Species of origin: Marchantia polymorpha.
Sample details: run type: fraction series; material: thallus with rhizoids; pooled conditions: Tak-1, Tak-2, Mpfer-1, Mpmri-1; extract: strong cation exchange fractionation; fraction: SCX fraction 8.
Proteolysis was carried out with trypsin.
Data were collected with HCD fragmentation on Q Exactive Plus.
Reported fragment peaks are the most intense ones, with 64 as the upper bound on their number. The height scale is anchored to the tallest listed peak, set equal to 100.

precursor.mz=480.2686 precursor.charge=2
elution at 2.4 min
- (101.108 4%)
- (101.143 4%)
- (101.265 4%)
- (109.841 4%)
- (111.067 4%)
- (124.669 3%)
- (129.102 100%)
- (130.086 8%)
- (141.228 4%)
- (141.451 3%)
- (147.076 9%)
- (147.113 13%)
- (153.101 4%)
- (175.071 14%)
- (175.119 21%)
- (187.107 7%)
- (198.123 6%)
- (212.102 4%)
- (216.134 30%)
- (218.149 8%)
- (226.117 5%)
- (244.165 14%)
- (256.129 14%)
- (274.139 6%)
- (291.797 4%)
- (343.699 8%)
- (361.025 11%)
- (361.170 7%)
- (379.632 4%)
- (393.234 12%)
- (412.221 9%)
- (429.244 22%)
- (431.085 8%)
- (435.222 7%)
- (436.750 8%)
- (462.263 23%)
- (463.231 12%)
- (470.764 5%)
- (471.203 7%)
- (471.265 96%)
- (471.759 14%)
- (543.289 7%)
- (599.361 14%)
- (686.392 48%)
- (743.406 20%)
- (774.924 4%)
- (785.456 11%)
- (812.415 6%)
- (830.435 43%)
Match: SSVSKPAQR
Reliability: 0.99
Error: +3.2 ppm
Intensity explained: 45%
Bond coverage: 6 of 8
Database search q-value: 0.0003
Observed mass: 958.523 Da
Assignments:
- 175.119: y1 +R
- 471.265: y4 +PAQ
- 599.361: y5 +K
- 686.392: y6 +S
- 343.699: y6++
- 785.456: y7 +V
- 393.234: y7++
- 436.750: y8++ +S
- 175.071: b2 +SS
- 274.139: b3 +V
- 361.170: b4 +S
- 256.129: b3-H2O
- 147.076: a2
- 187.107: int SV
- 198.123: int SK-H2O
- 216.134: int SK
- 101.108: imm K